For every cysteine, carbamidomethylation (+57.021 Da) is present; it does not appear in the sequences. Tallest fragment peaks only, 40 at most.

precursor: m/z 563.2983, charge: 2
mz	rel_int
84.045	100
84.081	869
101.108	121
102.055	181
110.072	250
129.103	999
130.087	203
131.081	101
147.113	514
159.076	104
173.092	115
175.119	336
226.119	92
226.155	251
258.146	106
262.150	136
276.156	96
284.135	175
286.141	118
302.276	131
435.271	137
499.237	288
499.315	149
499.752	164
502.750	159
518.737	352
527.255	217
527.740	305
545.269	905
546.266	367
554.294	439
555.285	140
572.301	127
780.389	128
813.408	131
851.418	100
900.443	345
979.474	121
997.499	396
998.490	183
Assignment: KPSGPSPQ(deam)AQK
Probability correct: 50%
Also possible: KPSGPSPQAQ(deam)K, 45%
These differ only in where the modification sits.
Measured neutral mass: 1124.582 Da
Matched peaks for the leading candidate: 84.045: imm. Q-NH3, 84.081: imm. K-NH3, 101.108: a1, 129.103: y1-H2O, 130.087: y1-NH3, 147.113: y1, 226.155: b2, 258.146: y2-NH3, 554.294: b6, 572.301: y5, 780.389: b8, 813.408: y8, 851.418: b9, 900.443: y9, 997.499: y10

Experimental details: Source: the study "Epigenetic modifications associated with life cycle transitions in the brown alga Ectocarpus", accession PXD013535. Organism: Ectocarpus siliculosus. Experimental condition: strain: Ec32; material: histones from isolated nuclei; extract: acid-extracted histones, SDS-PAGE gel band, protease digest. Protease for the digest: trypsin. Spectra were acquired by HCD fragmentation; the instrument was Q Exactive HF-X.